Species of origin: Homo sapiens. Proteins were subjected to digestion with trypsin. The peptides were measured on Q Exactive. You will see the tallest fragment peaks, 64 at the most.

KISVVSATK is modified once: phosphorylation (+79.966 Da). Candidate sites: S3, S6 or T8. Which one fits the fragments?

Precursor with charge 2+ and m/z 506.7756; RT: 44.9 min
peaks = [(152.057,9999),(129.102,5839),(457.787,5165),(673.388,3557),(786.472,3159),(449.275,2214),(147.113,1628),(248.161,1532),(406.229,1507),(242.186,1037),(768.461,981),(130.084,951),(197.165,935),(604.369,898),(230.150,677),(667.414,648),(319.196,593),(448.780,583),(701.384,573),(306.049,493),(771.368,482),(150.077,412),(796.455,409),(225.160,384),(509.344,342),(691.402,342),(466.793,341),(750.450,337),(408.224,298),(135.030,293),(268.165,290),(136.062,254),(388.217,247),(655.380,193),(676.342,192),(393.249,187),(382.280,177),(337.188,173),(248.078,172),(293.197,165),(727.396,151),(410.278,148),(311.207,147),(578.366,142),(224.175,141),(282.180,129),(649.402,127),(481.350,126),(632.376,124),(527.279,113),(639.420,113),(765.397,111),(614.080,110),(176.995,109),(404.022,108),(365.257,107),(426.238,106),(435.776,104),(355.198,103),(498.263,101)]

With the modification at S3, the peptide reads KIS(ph)VVSATK. Supporting ion data: y(4) at 406.229 and y(6) at 604.369. Fit: S3, not S6. There is a fit between y(2) at 248.161, y(4) at 406.229 and y(6) at 604.369 and S3, and none between y(2) at 248.161, y(4) at 406.229 and y(6) at 604.369 and T8.

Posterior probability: 0.99
Annotation: y(1) at 147.113, y(2) at 248.161, y(3) at 319.196, y(4) at 406.229, y(6) at 604.369, y(7) at 771.368, b(2) at 242.186, b(7) at 765.397, y(1)-18 at 129.102, y(1)-17 at 130.084, y(2)-18 at 230.150, y(4)-18 at 388.217, y(7)-98 at 673.388, y(8)-98 at 786.472, b(2)-18 at 224.175, b(2)-17 at 225.160, b(3)-98 at 311.207, b(4)-98 at 410.278, b(5)-98 at 509.344, b(6)-18 at 676.342, b(7)-98 at 667.414, b(8)-98 at 768.461, parent-98^2+ at 457.787, parent-17^2+ at 498.263